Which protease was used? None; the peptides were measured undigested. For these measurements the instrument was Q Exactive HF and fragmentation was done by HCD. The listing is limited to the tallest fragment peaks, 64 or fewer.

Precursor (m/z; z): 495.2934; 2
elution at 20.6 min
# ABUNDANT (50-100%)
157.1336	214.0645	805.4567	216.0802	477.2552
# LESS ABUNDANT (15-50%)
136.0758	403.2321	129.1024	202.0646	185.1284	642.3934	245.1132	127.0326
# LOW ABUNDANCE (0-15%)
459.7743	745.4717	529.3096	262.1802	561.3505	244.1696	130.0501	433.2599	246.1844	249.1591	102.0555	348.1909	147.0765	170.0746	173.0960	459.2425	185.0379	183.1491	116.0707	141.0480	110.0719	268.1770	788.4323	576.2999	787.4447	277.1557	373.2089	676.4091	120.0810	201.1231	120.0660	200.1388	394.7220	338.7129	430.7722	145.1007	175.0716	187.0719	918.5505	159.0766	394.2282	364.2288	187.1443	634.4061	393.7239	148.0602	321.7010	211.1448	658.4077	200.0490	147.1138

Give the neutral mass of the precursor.
First m/z − 1.00728, then × 2: 988.572 Da.

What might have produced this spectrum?
ALYLRKPE
Assignment confidence: 99%

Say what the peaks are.
  148.06 y1
  245.11 y2
  373.21 y3
  529.31 y4
  642.39 y5
  321.70 y5++
  805.46 y6
  403.23 y6++
  459.77 y7++
  185.13 b2
  348.19 b3
  745.47 b6
  130.05 y1-H2O
  787.44 y6-H2O
  788.43 y6-NH3
  394.23 y6-H2O++
  394.72 y6-NH3++
  157.13 a2
  249.16 int LY-CO
  277.16 int LY
  561.35 int YLRK
  102.06 imm. E
  136.08 imm. Y

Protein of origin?
Slow skeletal muscle myosin heavy chain (F6KPD8), residues 14 to 21.